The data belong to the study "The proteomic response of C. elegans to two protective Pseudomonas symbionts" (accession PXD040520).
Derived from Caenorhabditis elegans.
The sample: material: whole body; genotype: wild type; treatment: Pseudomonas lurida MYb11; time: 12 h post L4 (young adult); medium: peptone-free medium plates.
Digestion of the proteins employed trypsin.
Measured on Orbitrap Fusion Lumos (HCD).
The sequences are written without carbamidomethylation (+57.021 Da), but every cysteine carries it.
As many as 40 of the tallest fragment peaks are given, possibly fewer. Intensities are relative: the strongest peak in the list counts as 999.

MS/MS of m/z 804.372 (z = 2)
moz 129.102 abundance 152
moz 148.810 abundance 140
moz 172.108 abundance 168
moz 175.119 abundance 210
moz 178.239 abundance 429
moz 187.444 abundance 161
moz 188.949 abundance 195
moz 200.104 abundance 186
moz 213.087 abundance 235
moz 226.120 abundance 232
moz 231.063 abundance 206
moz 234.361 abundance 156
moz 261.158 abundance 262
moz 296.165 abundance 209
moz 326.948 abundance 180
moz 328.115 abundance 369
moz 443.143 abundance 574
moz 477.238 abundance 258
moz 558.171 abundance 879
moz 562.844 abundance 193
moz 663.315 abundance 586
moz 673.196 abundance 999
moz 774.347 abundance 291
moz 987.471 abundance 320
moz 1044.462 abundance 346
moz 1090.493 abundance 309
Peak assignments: y2+ 261.158; y4+ 477.238; y5+ 663.315; b2+ 200.104; y1-H2O+ 129.102; y6-NH3+ 774.347; b3-NH3+ 296.165; a2+ 172.108
Potential peptides: {"QALEDM(+15.99)IQWSENK": "90%"}
Formula: C68H106N18O25S
Calculated monoisotopic mass: 1606.7297 Da
Matched intensity: 26%
Backbone bonds with an ion: 4 of 12
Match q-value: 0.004
From protein: T-complex protein 1 subunit gamma (cct-3, Q9N4J8)
Position in protein: 130-142
Order not shown by the fragments: Q1-A2, L3-Q8, S10-E11, N12-K13